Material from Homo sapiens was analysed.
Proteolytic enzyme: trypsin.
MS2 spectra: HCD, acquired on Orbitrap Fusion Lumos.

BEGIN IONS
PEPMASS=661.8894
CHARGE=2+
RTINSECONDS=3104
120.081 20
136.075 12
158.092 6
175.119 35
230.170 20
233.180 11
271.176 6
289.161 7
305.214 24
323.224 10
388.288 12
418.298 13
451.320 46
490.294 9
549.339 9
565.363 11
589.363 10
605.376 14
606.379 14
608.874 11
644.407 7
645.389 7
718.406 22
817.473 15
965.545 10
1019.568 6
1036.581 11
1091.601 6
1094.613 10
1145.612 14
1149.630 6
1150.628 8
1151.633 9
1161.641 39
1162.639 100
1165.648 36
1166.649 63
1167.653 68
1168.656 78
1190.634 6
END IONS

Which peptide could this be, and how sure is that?
[TMTpro]-GQVEVFALR, 99%

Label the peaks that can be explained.
- 175.119: y1
- 305.214: whole tag
- 718.406: b4
- 120.081: imm. F
- 817.473: b5
- 605.376: y5
- 589.363: b3
- 490.294: b2
- 271.176: y2-17
- 158.092: y1-17

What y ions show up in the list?
y1 and y5.